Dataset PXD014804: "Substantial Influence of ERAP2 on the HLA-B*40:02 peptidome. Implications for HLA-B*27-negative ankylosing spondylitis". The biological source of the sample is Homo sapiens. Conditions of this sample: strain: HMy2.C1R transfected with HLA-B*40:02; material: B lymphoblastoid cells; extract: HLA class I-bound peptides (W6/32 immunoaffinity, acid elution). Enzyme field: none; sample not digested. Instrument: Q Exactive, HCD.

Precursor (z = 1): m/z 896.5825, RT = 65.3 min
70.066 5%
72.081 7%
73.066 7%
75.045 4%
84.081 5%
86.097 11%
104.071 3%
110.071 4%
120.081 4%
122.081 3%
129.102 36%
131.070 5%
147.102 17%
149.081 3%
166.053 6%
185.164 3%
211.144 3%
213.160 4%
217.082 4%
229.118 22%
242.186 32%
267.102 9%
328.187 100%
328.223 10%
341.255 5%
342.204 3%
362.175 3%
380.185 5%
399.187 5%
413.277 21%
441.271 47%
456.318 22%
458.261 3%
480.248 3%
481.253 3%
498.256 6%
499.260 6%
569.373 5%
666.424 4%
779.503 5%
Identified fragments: {"imm P": 70.066, "imm V": 72.081, "imm K-NH3": 84.081, "imm L/I": 86.097, "int(PL)": 211.144, "y2-H2O": 213.160, "b2": 229.118, "int(IK)": 242.186, "b3": 328.187, "y3": 328.223, "int(VIK)": 341.255, "int(EVI)": 342.204, "a4": 413.277, "b4": 441.271, "y4": 456.318, "b6": 666.424, "b7": 779.503}
Suggested sequence: VEVIKPLV
Confidence: firm
Other candidates: none
Modifications: none
Elemental formula: C43H77N9O11
Theoretical neutral mass: 895.5743 Da
Backbone bonds with an ion: 6 of 7
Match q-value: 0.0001
Protein: 3-hydroxy-3-methylglutaryl-coenzyme A reductase (HMGCR, P04035)
Observed mass: 895.575 Da
Order taken from the database: V1-E2